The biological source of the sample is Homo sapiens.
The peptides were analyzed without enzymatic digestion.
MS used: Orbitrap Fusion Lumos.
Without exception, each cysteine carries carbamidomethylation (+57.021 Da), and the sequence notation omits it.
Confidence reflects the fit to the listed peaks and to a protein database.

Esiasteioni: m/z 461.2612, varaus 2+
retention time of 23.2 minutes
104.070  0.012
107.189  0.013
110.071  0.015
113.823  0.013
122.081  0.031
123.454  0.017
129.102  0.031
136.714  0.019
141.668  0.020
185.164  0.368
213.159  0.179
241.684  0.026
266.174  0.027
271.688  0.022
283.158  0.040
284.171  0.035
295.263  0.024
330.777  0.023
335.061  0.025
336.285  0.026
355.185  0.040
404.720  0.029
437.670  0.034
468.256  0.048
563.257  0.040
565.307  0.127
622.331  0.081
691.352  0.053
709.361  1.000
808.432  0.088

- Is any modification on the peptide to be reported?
  No reportable modification.

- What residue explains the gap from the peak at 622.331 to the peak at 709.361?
  Gap 87.030: serine (S), residue mass 87.032.

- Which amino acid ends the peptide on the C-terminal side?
  K = lysine.

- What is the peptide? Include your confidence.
  IVSGPPSHK
ID confidence: 99%

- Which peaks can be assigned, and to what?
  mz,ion
284.171,y2
468.256,y4
565.307,y5
283.158,y5++
622.331,y6
709.361,y7
355.185,y7++
808.432,y8
404.720,y8++
213.159,b2
129.102,y1-H2O
691.352,y7-H2O
185.164,a2
110.071,H immonium

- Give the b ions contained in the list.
  b2.